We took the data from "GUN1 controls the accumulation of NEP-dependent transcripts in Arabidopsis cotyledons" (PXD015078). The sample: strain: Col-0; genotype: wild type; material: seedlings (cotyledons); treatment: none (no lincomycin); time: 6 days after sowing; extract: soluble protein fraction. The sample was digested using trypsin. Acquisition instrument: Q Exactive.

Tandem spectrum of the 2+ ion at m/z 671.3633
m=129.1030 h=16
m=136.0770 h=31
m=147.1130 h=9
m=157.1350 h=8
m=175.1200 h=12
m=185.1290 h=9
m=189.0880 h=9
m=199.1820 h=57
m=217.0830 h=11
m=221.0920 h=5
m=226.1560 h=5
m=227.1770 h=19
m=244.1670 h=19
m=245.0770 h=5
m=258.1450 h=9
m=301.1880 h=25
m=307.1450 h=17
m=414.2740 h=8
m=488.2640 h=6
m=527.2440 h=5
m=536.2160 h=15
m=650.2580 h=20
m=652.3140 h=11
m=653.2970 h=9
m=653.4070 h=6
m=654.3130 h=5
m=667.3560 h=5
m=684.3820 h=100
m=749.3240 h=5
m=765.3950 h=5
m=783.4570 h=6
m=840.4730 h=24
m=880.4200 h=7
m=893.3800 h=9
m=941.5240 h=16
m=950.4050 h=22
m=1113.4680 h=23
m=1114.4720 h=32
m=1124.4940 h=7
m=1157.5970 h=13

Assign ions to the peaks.
157.14	a2
175.12	y1
185.13	b2
244.17	a3
258.15	int. TGV
488.26	y4
667.36	y6-NH3
684.38	y6
783.46	y7
840.47	y8
941.52	y9
1157.60	y11

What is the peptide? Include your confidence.
1. IASETGVPVGQQR - high